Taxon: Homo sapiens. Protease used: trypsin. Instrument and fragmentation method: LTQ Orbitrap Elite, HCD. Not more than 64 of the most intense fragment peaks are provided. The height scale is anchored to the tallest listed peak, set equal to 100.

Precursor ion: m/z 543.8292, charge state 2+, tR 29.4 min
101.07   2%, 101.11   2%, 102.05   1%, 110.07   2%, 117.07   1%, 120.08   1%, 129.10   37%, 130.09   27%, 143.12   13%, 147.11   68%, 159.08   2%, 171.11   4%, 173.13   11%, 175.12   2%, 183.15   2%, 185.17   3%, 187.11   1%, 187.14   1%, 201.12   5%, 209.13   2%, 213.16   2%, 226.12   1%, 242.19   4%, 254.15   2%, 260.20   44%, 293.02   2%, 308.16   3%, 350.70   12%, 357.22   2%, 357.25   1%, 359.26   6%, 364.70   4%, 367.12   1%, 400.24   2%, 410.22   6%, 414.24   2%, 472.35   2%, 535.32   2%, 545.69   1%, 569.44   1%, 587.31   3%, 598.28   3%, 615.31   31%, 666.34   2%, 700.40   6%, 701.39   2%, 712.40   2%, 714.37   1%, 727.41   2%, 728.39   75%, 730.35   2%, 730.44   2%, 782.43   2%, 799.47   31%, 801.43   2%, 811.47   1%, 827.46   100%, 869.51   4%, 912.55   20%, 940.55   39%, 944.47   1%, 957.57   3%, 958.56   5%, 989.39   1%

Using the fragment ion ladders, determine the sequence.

Precursor m/z 543.8292, charge 2+, neutral mass 1085.644 Da.

Series: y; read from: C-terminus; start: water plus a proton (19.018):
y1 147.11: +128.09 = K
y2 260.20: +113.09 = L/I
y3 359.26: +99.06 = V
y4 472.35: +113.09 = L/I
y6 730.44: +258.09 = perhaps E + E
MH+ minus the last y ion: 356.21 = an unread stretch

b ions in order from the N-terminus, measured from a proton (1.007):
b2 201.12: +200.11 = a gap that could be L/I + S, or T + V
b3 357.22: +156.10 = R
b5 615.31: +258.09 = perhaps E + E
b6 728.39: +113.08 = L/I
b7 827.46: +99.07 = V
b8 940.55: +113.09 = L/I
Gap between the last b ion and the whole peptide (MH+, less water): 128.09 = K

So far the sequence reads (200.11 Da)R(258.09 Da)LVLK, with masses in place of the unread parts. Read L as L or I.

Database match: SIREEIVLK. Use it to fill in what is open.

200.11: SI, 200.116 by calculation
258.09: EE, 258.085 by calculation
Calculated mass 1085.644 Da; observed 1085.644 Da.

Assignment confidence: 99%
Identified fragments:
y1 147.11
y2 260.20
y3 359.26
y4 472.35
y6 730.44
b2 201.12
b3 357.22
b5 615.31
b5++ 308.16
b6 728.39
b6++ 364.70
b7 827.46
b7++ 414.24
b8 940.55
y1-H2O 129.10
y1-NH3 130.09
y2-H2O 242.19
y7-NH3 869.51
b5-NH3 598.28
a2 173.13
a5 587.31
a6 700.40
a7 799.47
a8 912.55
p-NH3++ 535.32
internal IV-CO 185.17
internal IV 213.16
imm(K) 101.11
imm(E) 102.05